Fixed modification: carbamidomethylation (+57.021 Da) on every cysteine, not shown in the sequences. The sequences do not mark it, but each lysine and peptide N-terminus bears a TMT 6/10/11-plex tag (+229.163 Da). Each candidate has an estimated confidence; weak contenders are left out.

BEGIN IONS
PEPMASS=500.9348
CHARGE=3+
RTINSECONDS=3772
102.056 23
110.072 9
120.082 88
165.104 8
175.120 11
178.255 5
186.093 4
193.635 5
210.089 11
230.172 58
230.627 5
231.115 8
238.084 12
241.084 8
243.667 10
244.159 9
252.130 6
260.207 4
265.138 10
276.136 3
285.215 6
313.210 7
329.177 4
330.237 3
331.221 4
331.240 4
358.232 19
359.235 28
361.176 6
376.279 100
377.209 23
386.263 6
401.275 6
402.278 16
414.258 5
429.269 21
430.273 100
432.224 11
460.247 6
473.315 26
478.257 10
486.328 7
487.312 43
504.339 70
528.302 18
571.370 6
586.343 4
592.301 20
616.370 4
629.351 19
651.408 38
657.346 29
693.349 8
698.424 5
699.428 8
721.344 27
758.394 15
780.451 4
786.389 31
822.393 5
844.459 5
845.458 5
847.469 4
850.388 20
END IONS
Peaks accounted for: imm. E (102.06) | imm. F (120.08) | cleaved tag (230.17) | y2-NH3^2 (244.16) | internal FQ (276.14) | y1 (376.28) | b1 (377.21) | b2-CH4SO (414.26) | b2-H2O (460.25) | b2 (478.26) | y2-H2O (486.33) | y2-NH3 (487.31) | y2 (504.34) | b3-CH4SO (528.30) | b3 (592.30) | y3 (651.41) | b4-CH4SO (657.35) | a4 (693.35) | b4 (721.34) | y4 (780.45) | b5-CH4SO (786.39) | a5 (822.39) | b5 (850.39)
Top candidate: M(ox)TNEEFQK
Probability: 0.99
Mods: oxidation on M1; Formula: C59[13C]8H107N13[15N]2O21S; Intensity explained: 59%; Bond coverage: 7 of 7; Source protein: Uncharacterized protein (Dhaf_4157, B8FTS3); Location: 1-8; Protein's organism: Desulfitobacterium hafniense; Precursor neutral mass: 1499.783 Da; Order taken from the database: none

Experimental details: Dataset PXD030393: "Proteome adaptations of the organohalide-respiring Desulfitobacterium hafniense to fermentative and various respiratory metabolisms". The biological material was derived from Desulfitobacterium hafniense DCB-2. Enzyme used for proteolysis: trypsin. These are HCD spectra acquired on Orbitrap Fusion Lumos.